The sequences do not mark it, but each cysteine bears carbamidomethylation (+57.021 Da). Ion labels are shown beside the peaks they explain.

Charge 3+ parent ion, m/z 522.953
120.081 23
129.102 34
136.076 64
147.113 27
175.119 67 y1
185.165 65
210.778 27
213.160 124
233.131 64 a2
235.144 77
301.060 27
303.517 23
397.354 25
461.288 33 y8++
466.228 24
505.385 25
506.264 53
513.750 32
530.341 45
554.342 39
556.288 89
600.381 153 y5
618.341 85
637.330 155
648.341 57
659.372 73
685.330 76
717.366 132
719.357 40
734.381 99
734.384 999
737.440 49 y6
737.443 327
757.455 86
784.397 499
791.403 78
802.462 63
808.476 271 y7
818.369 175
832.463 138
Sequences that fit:
#1 M[Oxidation]LVDGNLAHNVLVR, 90%
Modifications: oxidation on M1
Formula: C67H115N21O20S
Protein match: NADH dehydrogenase [ubiquinone] 1 alpha subcomplex subunit 12 (CHLRE_11g467767v5, Q6UP31)
Organism: Chlamydomonas reinhardtii
Observed mass: 1565.837 Da
Residues whose order the peaks leave open: M1-N6, N10-V13

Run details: Source species: Chlamydomonas reinhardtii. Recorded for this sample: material: cells, membrane-enriched pellet; treatment: control (UV-B blocked); time: 16 h; medium: High Salt Medium. For digestion, trypsin was used. Instrument for these spectra: Q Exactive HF.